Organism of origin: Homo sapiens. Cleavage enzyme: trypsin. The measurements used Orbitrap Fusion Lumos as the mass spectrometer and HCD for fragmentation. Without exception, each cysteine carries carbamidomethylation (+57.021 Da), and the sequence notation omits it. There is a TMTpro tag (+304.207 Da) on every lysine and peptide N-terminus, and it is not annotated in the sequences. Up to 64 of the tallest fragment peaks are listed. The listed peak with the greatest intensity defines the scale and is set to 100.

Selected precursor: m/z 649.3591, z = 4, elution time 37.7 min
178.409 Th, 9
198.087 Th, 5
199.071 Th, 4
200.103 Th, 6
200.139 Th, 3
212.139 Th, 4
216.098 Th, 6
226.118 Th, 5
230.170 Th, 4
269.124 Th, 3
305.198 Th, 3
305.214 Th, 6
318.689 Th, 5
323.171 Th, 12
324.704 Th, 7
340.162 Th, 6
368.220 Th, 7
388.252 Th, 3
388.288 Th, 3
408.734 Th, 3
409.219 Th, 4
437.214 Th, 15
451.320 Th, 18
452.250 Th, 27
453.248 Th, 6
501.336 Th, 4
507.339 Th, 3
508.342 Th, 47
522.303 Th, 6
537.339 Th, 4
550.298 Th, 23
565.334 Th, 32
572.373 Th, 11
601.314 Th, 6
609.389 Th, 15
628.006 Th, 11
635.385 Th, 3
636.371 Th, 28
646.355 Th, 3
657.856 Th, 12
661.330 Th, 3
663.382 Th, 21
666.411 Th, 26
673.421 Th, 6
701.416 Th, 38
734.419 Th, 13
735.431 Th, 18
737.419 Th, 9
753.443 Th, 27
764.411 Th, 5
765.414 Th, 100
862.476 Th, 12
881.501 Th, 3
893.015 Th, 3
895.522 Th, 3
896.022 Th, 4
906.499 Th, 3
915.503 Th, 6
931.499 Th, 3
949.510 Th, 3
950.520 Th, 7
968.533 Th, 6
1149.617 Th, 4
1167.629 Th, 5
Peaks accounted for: 451.320 (y1 +K), 508.342 (y2 +G), 609.389 (y3 +T), 305.198 (y3++), 666.411 (y4 +G), 753.443 (y5 +S), 881.501 (y6 +Q), 968.533 (y7 +S), 1167.629 (y9 +AQ), 915.503 (y15++), 452.250 (b1 +M[+15.9949]), 565.334 (b2 +L), 636.371 (b3 +A), 765.414 (b4 +E), 324.704 (y4-H2O++), 735.431 (y5-H2O), 368.220 (y5-H2O++), 950.520 (y7-H2O), 1149.617 (y9-H2O), 906.499 (y15-H2O++), 501.336 (b2-CH4SO), 572.373 (b3-CH4SO), 701.416 (b4-CH4SO), 895.522 (b6-CH4SO), 537.339 (a2), 737.419 (a4), 198.087 (int QS-H2O), 200.103 (int AQ), 216.098 (int QS), 226.118 (int PQ), 323.171 (int PPQ), 340.162 (int PQN), 437.214 (int PPQN), 453.248 (int PQNL), 550.298 (int PPQNL), 663.382 (int PPQNLI), 305.214 (intact tag)
Call: M[+15.9949]LAEPPQNLIAQSQSGTGK (99%)
Modifications: oxidation on M1 | Theoretical neutral mass: 2593.4031 Da | Precursor error: +1.6 ppm | Share of listed intensity explained: 80% | Measured neutral mass: 2593.407 Da | Peptide ends: one end was not made by the enzyme